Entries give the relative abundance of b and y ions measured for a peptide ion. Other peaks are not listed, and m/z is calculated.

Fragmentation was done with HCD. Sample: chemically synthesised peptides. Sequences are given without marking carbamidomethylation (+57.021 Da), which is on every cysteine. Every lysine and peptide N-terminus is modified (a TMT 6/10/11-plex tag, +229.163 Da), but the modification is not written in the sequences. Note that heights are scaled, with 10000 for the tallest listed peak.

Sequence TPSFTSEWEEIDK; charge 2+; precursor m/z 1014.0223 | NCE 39
331.22 6201 [b1+]
376.28 10000 [y1+]
491.30 3000 [y2+]
515.30 1400 [b3+]
604.39 1500 [y3+]
662.37 700 [b4+]
733.43 1300 [y4+]
763.42 700 [b5+]
848.92 100 [y12++]
850.45 400 [b6+]
862.47 1100 [y5+]
979.49 900 [b7+]
1048.55 1100 [y6+]
1165.57 200 [b8+]
1177.59 200 [y7+]
1264.63 600 [y8+]
1294.62 500 [b9+]
1365.67 400 [y9+]
1423.66 400 [b10+]
1512.74 100 [y10+]
1599.77 100 [y11+]
1651.77 200 [b12+]
1696.83 400 [y12+]

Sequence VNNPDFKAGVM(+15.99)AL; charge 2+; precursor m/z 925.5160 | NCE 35
132.10 200 [y1+]
203.14 400 [y2+]
329.24 8398 [b1+]
350.17 500 [y3+]
443.28 6401 [b2+]
557.32 8901 [b3+]
637.37 5498 [b7++]
654.38 1100 [b4+]
672.89 4299 [b8++]
701.40 10000 [b9++]
750.93 9702 [b10++]
769.40 8501 [b5+]
824.45 1801 [b11++]
859.97 600 [b12++]
916.47 2400 [b6+]
1081.63 1000 [y8+]
1273.73 400 [b7+]
1293.71 800 [y10+]
1344.77 1300 [b8+]
1500.86 400 [b10+]
1521.79 400 [y12+]

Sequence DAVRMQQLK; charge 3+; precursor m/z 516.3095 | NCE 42
336.21 1801 [b4++]
345.20 4299 [b1+]
376.28 10000 [y1+]
401.73 300 [b5++]
416.23 6802 [b2+]
465.76 800 [b6++]
489.36 5801 [y2+]
515.30 4700 [b3+]
529.78 1801 [b7++]
566.35 400 [y7++]
586.33 700 [b8++]
601.87 6201 [y8++]
617.42 3301 [y3+]
745.48 1200 [y4+]
802.44 700 [b5+]
876.52 1300 [y5+]
930.50 400 [b6+]
1058.56 300 [b7+]
1171.65 200 [b8+]

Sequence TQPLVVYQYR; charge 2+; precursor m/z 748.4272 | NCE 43
175.12 10000 [y1+]
331.22 7598 [b1+]
338.18 1000 [y2+]
459.28 8398 [b2+]
466.24 1100 [y3+]
556.33 1300 [b3+]
629.30 1400 [y4+]
669.41 5801 [b4+]
728.37 1000 [y5+]
768.48 6299 [b5+]
827.44 1300 [y6+]
867.55 2800 [b6+]
1037.58 3799 [y8+]
1165.64 1100 [y9+]

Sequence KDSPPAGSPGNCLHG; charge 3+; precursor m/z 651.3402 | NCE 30
213.10 10000 [y2+]
326.18 1100 [y3+]
351.73 9502 [b2++]
377.67 400 [y7++]
395.25 4199 [b3++]
443.77 1000 [b4++]
486.21 900 [y4+]
492.30 600 [b5++]
527.82 2000 [b6++]
556.33 1899 [b7++]
582.27 1700 [y12++]
599.85 7798 [b8++]
676.88 1600 [b10++]
702.46 1600 [b2+]
733.90 4700 [b11++]
754.33 2000 [y7+]
789.49 1200 [b3+]
813.92 7700 [b12++]
841.36 200 [y8+]
870.46 8701 [b13++]
969.42 500 [y10+]
1054.63 300 [b6+]
1066.47 1600 [y11+]
1111.65 300 [b7+]
1163.53 1600 [y12+]
1198.68 1600 [b8+]
1250.56 1899 [y13+]